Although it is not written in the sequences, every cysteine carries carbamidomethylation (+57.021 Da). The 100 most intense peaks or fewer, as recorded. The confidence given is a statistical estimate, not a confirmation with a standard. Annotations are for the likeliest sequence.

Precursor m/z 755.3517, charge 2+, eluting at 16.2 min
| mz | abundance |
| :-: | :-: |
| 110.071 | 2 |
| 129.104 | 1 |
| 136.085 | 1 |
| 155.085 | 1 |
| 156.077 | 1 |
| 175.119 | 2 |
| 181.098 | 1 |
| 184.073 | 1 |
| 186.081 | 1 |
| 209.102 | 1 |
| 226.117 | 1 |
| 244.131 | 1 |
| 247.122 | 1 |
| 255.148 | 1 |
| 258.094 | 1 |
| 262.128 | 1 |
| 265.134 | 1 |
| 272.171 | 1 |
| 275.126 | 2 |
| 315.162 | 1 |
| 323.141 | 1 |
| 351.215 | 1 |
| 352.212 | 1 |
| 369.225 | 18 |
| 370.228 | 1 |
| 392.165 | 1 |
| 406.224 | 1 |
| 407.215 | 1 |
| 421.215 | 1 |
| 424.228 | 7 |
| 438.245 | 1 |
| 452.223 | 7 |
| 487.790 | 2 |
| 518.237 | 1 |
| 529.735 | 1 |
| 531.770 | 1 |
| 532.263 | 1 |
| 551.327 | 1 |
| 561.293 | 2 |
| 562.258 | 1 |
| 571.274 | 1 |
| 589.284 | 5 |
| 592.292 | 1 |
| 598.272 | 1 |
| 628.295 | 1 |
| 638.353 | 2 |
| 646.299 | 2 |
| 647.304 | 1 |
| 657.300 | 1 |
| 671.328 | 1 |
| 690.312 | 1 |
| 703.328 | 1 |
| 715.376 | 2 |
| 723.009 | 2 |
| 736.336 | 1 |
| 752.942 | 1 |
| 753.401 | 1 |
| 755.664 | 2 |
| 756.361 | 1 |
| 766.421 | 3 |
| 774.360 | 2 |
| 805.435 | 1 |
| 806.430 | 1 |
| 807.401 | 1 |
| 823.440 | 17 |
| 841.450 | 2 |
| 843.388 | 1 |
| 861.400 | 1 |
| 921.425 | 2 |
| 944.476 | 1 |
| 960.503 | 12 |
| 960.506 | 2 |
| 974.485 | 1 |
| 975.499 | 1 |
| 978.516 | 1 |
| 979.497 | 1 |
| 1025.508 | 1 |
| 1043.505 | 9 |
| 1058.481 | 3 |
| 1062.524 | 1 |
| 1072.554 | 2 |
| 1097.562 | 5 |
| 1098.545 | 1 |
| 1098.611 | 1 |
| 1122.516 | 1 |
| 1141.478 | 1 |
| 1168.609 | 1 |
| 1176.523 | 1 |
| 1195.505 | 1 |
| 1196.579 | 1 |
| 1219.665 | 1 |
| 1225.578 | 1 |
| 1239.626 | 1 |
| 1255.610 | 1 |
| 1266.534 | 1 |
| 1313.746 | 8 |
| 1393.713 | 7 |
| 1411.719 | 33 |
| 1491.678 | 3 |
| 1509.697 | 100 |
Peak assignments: {"110.07": "imm(H)", "175.12": "y1", "226.12": "b3-H2O", "244.13": "b3", "255.15": "y2-NH3", "272.17": "y2", "315.16": "b4", "351.22": "y3-H2O", "369.23": "y3", "370.23": "y3 M+1", "424.23": "a5", "438.25": "y4-H3PO4", "452.22": "b5", "529.74": "y10++", "551.33": "y5-H3PO4", "561.29": "a6", "571.27": "b6-H2O", "589.28": "b6", "598.27": "y11++", "628.30": "b7-H2O", "638.35": "y6-H3PO4", "646.30": "b7", "647.30": "b7 M+1", "703.33": "b8", "736.34": "y6", "766.42": "y8-H3PO4", "774.36": "b9", "823.44": "y9-H3PO4", "843.39": "b10-H2O", "861.40": "b10", "921.43": "y9", "960.50": "y10-H3PO4", "974.49": "b11", "1043.51": "b12-H3PO4", "1058.48": "y10", "1097.56": "y11-H3PO4", "1141.48": "b12", "1168.61": "y12-H3PO4", "1239.63": "y13-H3PO4", "1509.70": "precursor"}
First choice: ATAAHHGGASLS[Phospho]PPR
How sure: confident, 99%
Mods: phosphorylation on S12
Monoisotopic mass: 1508.6885 Da
Intensity explained: 68%
Bonds covered: 12 of 14
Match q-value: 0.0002
Measured neutral mass: 1508.689 Da
Order not shown by the fragments: A1-A3

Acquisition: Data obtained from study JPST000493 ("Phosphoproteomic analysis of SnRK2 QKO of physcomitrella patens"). Phosphopeptide analysis by LC-MS/MS on a TripleTOF 5600; identification with Mascot and label-free quantification with Skyline. Cleavage enzyme: trypsin. Mass spectrometer: TripleTOF 5600.